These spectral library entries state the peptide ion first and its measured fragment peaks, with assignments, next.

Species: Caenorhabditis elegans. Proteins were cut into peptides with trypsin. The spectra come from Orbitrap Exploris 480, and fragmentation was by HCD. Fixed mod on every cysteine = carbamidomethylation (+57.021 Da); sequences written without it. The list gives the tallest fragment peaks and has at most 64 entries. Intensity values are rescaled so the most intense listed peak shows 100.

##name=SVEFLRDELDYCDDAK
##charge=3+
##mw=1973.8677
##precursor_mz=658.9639
m/z | интенсивность | отнесение
:-: | :-: | :-:
123.988 | 4 | 
129.102 | 12 | y_1-H2O+
130.087 | 6 | y_1-NH3+
136.075 | 12 | imm. Y
147.112 | 14 | y_1+
159.095 | 6 | 
159.112 | 100 | a_2+
175.119 | 7 | 
187.107 | 25 | b_2+
187.143 | 21 | 
200.139 | 4 | y_2-H2O+
212.102 | 6 | 
215.137 | 5 | 
218.148 | 15 | y_2+
240.097 | 5 | 
333.178 | 5 | y_3+
405.649 | 3 | 
503.878 | 4 | 
608.230 | 10 | y_5+
649.800 | 7 | 
748.289 | 5 | 
756.833 | 6 | y_12++
757.357 | 7 | 
771.294 | 10 | y_6+
779.887 | 8 | 
780.391 | 14 | 
830.370 | 11 | y_13++
830.862 | 13 | 
846.443 | 5 | 
880.453 | 6 | 
886.354 | 15 | 
886.878 | 6 | 
889.437 | 5 | 
894.888 | 42 | y_14++
946.482 | 6 | 
976.464 | 6 | b_8+
1018.483 | 11 | 
1019.472 | 7 | 
1359.704 | 4 | 
1571.604 | 6 | 
$$$$
Chance of being right: 0.99

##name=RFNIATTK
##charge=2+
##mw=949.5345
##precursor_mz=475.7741
m/z | интенсивность | отнесение
:-: | :-: | :-:
129.102 | 37 | y_1-H2O+
130.086 | 21 | y_1-NH3+
136.076 | 5 | 
141.101 | 14 | 
147.112 | 35 | y_1+
158.092 | 4 | 
159.075 | 4 | 
169.096 | 19 | 
175.120 | 10 | 
183.148 | 14 | 
211.142 | 11 | 
212.138 | 4 | 
230.149 | 8 | y_2-H2O+
246.089 | 6 | 
246.123 | 5 | 
248.158 | 24 | y_2+
261.155 | 5 | 
262.149 | 46 | 
298.138 | 6 | 
321.156 | 11 | 
329.191 | 8 | 
343.189 | 4 | b_6-H2O++
349.207 | 6 | y_3+
379.714 | 3 | 
391.195 | 4 | 
393.716 | 4 | b_7-H2O++
410.181 | 5 | 
418.219 | 8 | b_3+
419.188 | 100 | 
453.758 | 6 | 
457.763 | 4 | 
466.771 | 15 | prec-H2O++
492.251 | 13 | 
503.311 | 5 | a_4+
506.225 | 13 | 
523.215 | 7 | 
531.301 | 17 | b_4+
540.240 | 14 | 
574.341 | 6 | a_5+
576.227 | 11 | 
577.247 | 5 | 
591.324 | 3 | 
602.339 | 25 | b_5+
633.263 | 3 | 
634.253 | 5 | 
651.273 | 9 | 
659.365 | 7 | 
664.296 | 4 | 
669.279 | 32 | 
674.310 | 14 | 
675.401 | 6 | 
676.315 | 3 | 
685.372 | 16 | b_6-H2O+
703.387 | 25 | b_6+
705.367 | 12 | 
740.315 | 77 | 
750.339 | 4 | 
760.414 | 9 | 
776.443 | 14 | a_7+
786.419 | 6 | b_7-H2O+
804.433 | 16 | b_7+
819.401 | 8 | 
822.437 | 4 | 
837.368 | 32 | 
$$$$
Chance of being right: 0.95

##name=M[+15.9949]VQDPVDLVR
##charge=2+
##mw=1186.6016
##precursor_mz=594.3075
m/z | интенсивность | отнесение
:-: | :-: | :-:
120.080 | 29 | 
129.065 | 12 | 
129.101 | 10 | 
133.043 | 33 | 
136.075 | 12 | 
145.060 | 7 | 
147.112 | 8 | 
155.117 | 17 | 
157.133 | 13 | 
173.091 | 32 | 
175.118 | 40 | y_1+
185.128 | 13 | 
197.126 | 10 | 
199.179 | 9 | 
201.086 | 44 | 
207.112 | 10 | 
214.155 | 22 | 
219.115 | 100 | a_2+
220.073 | 8 | 
227.174 | 10 | 
242.148 | 22 | 
244.092 | 13 | 
247.110 | 25 | b_2+
248.069 | 14 | 
258.107 | 14 | 
259.139 | 8 | 
276.063 | 15 | 
276.164 | 43 | 
287.080 | 11 | 
311.173 | 11 | b_3-CH4SO+
329.144 | 96 | 
338.207 | 9 | 
360.193 | 8 | 
363.096 | 8 | 
375.170 | 13 | b_3+
375.233 | 45 | 
387.269 | 12 | y_3+
414.233 | 11 | 
442.228 | 33 | 
490.190 | 11 | b_4+
491.154 | 8 | 
502.293 | 9 | y_4+
506.725 | 12 | 
522.300 | 57 | 
525.778 | 10 | 
555.311 | 8 | 
609.331 | 95 | 
626.347 | 9 | 
698.416 | 82 | y_6+
719.371 | 8 | 
720.372 | 33 | 
721.360 | 9 | 
737.389 | 49 | 
813.445 | 34 | y_7+
835.395 | 18 | 
844.455 | 7 | 
852.418 | 62 | 
924.481 | 16 | y_8-NH3+
941.498 | 53 | y_8+
1012.446 | 23 | 
1051.554 | 9 | 
1099.480 | 9 | 
1156.507 | 21 | 
1227.534 | 11 | 
$$$$
Chance of being right: 0.99

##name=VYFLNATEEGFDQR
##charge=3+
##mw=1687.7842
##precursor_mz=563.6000
m/z | интенсивность | отнесение
:-: | :-: | :-:
120.080 | 92 | imm. F
129.102 | 30 | 
136.075 | 59 | imm. Y
136.707 | 20 | 
159.091 | 17 | 
175.119 | 20 | y_1+
180.728 | 18 | 
185.995 | 19 | 
233.164 | 18 | 
235.143 | 63 | a_2+
257.444 | 15 | 
263.139 | 34 | b_2+
269.123 | 18 | 
274.551 | 18 | 
275.166 | 19 | 
303.175 | 100 | y_2+
320.692 | 27 | 
345.484 | 16 | 
375.200 | 28 | int(FLN)
394.228 | 26 | 
410.209 | 21 | b_3+
418.203 | 38 | y_3+
476.229 | 16 | 
533.081 | 15 | 
565.266 | 30 | y_4+
622.281 | 82 | 
623.295 | 25 | 
691.340 | 32 | b_6-NH3+
722.876 | 19 | 
751.330 | 50 | y_6+
803.378 | 25 | 
874.421 | 28 | 
880.379 | 51 | y_7+
1015.848 | 19 | 
1185.647 | 17 | 
1263.145 | 18 | 
$$$$
Chance of being right: 0.99